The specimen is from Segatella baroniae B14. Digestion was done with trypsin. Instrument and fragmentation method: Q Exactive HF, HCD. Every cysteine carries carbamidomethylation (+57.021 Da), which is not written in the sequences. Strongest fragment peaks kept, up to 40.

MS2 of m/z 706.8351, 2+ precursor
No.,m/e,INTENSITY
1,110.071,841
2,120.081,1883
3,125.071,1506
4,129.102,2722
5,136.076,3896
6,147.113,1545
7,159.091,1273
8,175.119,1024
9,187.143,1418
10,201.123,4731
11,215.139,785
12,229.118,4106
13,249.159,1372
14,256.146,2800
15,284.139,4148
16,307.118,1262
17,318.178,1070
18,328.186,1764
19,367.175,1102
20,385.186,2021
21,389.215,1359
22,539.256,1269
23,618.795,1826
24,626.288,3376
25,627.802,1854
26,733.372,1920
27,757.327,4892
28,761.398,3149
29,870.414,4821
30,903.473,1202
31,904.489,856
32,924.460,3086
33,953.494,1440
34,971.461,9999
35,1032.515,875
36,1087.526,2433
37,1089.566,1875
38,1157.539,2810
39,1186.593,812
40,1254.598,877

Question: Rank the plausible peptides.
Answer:
- SAPWTLMSSYNR	99%

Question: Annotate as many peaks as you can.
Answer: 175.119 = y1 | 539.256 = y4 | 626.288 = y5 | 757.327 = y6 | 870.414 = y7 | 971.461 = y8 | 1157.539 = y9 | 1254.598 = y10 | 627.802 = y10^2+ | 618.795 = y10-H2O^2+ | 187.143 = int. TL-CO | 215.139 = int. TL | 256.146 = int. PW-CO | 284.139 = int. PW | 367.175 = int. PWT-H2O | 385.186 = int. PWT | 136.076 = immonium Y | 159.091 = immonium W